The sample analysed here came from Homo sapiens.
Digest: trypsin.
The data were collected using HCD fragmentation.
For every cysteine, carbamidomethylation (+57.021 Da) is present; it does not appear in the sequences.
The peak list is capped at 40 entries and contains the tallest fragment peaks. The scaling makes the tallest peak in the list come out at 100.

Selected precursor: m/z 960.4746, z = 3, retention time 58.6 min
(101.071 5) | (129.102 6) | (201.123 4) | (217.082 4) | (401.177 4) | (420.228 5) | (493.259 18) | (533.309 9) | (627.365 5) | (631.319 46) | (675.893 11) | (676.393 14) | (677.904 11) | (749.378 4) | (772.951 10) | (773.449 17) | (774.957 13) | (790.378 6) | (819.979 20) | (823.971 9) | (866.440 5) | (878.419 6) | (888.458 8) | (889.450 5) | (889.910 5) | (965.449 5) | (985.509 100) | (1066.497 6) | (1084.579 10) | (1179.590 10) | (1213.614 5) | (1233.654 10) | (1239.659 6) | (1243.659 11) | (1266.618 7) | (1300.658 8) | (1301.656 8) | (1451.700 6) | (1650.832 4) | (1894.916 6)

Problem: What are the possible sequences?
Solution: KQYISEESTLSGQQSEVPGSIPNSWK - 99%

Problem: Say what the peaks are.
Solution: 101.071 imm(Q) | 129.102 y1-H2O | 201.123 internal IS | 217.082 internal SE | 401.177 internal SGQQ | 420.228 b3 | 493.259 y9^2 | 533.309 b4 | 631.319 y5 | 749.378 b6 | 790.378 b14^2 | 878.419 b7 | 888.458 y8 | 889.910 b16-NH3^2 | 965.449 b8 | 985.509 y9 | 1066.497 b9 | 1084.579 y10 | 1179.590 b10 | 1213.614 y11 | 1266.618 b11 | 1300.658 y12 | 1301.656 y12+i | 1451.700 b13 | 1894.916 b17

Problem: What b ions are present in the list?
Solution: b3, b4, b6, b7, b8, b9, b10, b11, b13, b14 and b17.

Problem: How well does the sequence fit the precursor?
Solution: A theoretical m/z of 960.4734 puts the error at +1.2 ppm.

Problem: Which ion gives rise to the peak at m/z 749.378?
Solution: The peak at m/z 749.378 is assigned to b6, which represents the first 6 residues (KQYISE), charge 1+.

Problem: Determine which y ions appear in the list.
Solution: y5, y8, y9, y10, y11 and y12.